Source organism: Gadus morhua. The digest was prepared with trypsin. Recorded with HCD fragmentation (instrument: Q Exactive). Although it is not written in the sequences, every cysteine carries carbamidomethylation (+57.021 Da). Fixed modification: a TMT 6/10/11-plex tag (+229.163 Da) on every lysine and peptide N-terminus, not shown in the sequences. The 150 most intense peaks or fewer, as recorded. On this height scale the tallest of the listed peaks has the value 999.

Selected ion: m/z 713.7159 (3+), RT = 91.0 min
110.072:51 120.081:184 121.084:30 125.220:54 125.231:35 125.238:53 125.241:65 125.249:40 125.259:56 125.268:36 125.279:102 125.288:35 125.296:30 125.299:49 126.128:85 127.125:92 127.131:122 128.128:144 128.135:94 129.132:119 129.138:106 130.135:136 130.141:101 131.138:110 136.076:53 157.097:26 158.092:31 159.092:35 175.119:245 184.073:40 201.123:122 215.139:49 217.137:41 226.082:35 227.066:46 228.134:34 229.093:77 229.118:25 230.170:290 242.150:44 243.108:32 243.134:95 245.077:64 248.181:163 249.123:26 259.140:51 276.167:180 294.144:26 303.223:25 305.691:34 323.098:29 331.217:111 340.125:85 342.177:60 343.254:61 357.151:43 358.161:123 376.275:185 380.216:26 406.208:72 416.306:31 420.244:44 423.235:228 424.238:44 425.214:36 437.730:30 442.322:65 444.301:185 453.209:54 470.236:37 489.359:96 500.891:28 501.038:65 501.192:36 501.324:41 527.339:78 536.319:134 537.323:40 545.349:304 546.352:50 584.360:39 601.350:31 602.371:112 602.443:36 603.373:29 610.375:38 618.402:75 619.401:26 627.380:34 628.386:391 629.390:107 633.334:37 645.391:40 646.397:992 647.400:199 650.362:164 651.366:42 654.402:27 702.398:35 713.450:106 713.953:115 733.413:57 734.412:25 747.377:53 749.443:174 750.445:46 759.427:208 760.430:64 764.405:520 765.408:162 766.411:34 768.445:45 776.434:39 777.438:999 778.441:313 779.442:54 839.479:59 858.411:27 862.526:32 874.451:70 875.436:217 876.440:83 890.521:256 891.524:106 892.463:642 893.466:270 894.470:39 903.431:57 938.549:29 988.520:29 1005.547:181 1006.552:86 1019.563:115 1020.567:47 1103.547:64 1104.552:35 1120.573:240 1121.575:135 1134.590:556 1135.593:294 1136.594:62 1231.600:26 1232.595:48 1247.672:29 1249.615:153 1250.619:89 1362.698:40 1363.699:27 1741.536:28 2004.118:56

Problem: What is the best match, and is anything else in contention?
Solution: TLTTMLEDIQNNLFTR
Assignment confidence: 0.99

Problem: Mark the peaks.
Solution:
- y1, 175.12
- y2, 276.17
- y3, 423.24
- y4, 536.32
- y5, 650.36
- y6, 764.41
- y7, 892.46
- y8, 1005.55
- y9, 1120.57
- y10, 1249.62
- y11, 1362.70
- y12²⁺, 747.38
- b1, 331.22
- b2, 444.30
- b3, 545.35
- b4, 646.40
- b5, 777.44
- b6, 890.52
- b7, 1019.56
- b8, 1134.59
- b9, 1247.67
- y1-NH3, 158.09
- y2-NH3, 259.14
- y3-NH3, 406.21
- y5-NH3, 633.33
- y7-H2O, 874.45
- y7-NH3, 875.44
- y7-H2O²⁺, 437.73
- y8-NH3, 988.52
- y9-NH3, 1103.55
- y10-H2O, 1231.60
- y10-NH3, 1232.60
- b3-H2O, 527.34
- b4-H2O, 628.39
- b5-H2O, 759.43
- a1, 303.22
- a2, 416.31
- a4, 618.40
- a5, 749.44
- a6, 862.53
- internal-DI-CO, 201.12
- internal-LT, 215.14
- internal-ED-H2O, 227.07
- internal-NL, 228.13
- internal-NN, 229.09
- internal-DI, 229.12
- internal-IQ, 242.15
- internal-QN, 243.11
- internal-LE, 243.13
- internal-ED, 245.08
- internal-FT, 249.12
- internal-NNL, 342.18
- internal-QNN, 357.15
- internal-LED, 358.16
- internal-IQNN, 470.24
- imm(F), 120.08
- tag ion, 230.17
- tag reporter, 126.13
- tag reporter, 127.13
- tag reporter, 127.13
- tag reporter, 128.13
- tag reporter, 128.14
- tag reporter, 129.13
- tag reporter, 129.14
- tag reporter, 130.14
- tag reporter, 130.14
- tag reporter, 131.14
- imm(F) M+1, 121.08
- y3 M+1, 424.24
- y4 M+1, 537.32
- b3 M+1, 546.35
- a4 M+1, 619.40
- b4-H2O M+1, 629.39
- b4 M+1, 647.40
- y5 M+1, 651.37
- a5 M+1, 750.45
- b5-H2O M+1, 760.43
- y6 M+1, 765.41
- y6 M+2, 766.41
- b5 M+1, 778.44
- b5 M+2, 779.44
- y7-NH3 M+1, 876.44
- b6 M+1, 891.52
- y7 M+1, 893.47
- y7 M+2, 894.47
- y8 M+1, 1006.55
- b7 M+1, 1020.57
- y9-NH3 M+1, 1104.55
- y9 M+1, 1121.58
- b8 M+1, 1135.59
- b8 M+2, 1136.59
- y10 M+1, 1250.62
- y11 M+1, 1363.70

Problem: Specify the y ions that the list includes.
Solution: y1, y2, y3, y4, y5, y6, y7, y8, y9, y10, y11 and y12.

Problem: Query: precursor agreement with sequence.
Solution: The error is +0.7 ppm relative to the theoretical m/z of 713.7154.

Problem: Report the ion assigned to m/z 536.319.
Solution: m/z 536.319 is assigned as y4, that is, the last 4 residues (LFTR), charge 1+.